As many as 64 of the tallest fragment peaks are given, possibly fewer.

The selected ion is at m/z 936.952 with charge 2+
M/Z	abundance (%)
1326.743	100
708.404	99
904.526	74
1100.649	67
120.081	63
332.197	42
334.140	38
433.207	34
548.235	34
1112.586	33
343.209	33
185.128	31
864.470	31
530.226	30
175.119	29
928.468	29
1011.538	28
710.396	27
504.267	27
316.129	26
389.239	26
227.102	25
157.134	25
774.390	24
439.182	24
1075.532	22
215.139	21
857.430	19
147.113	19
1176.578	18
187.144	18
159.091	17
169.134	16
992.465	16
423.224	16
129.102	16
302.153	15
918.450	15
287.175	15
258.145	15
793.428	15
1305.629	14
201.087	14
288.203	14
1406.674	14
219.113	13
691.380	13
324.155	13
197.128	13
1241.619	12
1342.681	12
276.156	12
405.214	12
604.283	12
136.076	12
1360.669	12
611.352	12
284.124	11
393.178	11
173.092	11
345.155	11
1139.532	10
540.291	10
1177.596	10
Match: ALFATETFAM(+15.99)GLNM(+15.99)PAR (99%)
PTMs: oxidation on M10 and oxidation on M14
Formula: C82H129N21O25S2
Monoisotopic mass: 1871.8910 Da
Explained intensity: 28%
Backbone bonds with an ion: 8 of 16
Observed mass: 1871.889 Da
Residues the ladder does not order: A1-L2, A4-T7, A9-M10, G11-L12, N13-M14, P15-A16
Peak labels:
175.12,y1
343.21,y3
604.28,y5
774.39,y7
992.47,y9
1139.53,y10
185.13,b2
332.20,b3
540.29,y5-CH4SO
710.40,y7-CH4SO
857.43,y8-CH4SO
928.47,y9-CH4SO
1075.53,y10-CH4SO
1176.58,y11-CH4SO
1305.63,y12-CH4SO
1406.67,y13-CH4SO
157.13,a2
120.08,F immonium

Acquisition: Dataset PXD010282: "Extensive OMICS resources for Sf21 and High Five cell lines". Species listed for the study: Spodoptera frugiperda and Trichoplusia ni. The sample was digested using trypsin. Note that fragments of known charge are reported as if singly charged.